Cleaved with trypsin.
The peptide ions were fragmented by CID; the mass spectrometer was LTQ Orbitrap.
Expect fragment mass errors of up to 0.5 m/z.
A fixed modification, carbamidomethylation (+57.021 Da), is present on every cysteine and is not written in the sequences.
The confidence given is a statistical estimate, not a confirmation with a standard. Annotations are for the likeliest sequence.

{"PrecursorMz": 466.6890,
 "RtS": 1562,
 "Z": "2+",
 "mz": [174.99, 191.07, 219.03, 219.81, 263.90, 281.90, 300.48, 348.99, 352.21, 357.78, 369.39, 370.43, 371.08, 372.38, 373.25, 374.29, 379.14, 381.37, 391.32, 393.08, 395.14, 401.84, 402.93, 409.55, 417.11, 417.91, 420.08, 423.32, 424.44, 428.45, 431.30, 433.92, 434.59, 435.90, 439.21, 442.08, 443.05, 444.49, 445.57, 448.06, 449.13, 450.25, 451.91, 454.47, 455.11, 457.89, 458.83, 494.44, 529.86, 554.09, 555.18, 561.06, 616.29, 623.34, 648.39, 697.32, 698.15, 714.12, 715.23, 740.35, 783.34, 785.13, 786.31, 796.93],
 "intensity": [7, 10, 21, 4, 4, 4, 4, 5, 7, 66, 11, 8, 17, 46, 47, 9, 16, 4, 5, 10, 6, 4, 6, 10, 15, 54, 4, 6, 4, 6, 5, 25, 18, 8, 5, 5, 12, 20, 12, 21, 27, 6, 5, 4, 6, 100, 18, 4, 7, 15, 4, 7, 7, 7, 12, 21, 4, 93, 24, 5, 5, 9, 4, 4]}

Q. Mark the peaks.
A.
y1: 174.99
y3: 373.25
y4: 554.09
y5: 714.12
y5++: 357.78
y6: 785.13
y6++: 393.08
b2: 219.03
b3: 379.14
y5-H3PO4: 616.29
a2: 191.07
precursor-H3PO4++: 417.91
precursor-H2O++: 457.89
y3 isotope: 374.29
y4 isotope: 555.18
y5 isotope: 715.23
y6 isotope: 786.31

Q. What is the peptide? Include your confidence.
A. FACT(ph)PTR
Certainty: high

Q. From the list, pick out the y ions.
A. y1, y3, y4, y5 and y6.

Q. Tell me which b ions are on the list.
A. b2 and b3.

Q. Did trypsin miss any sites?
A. It has none.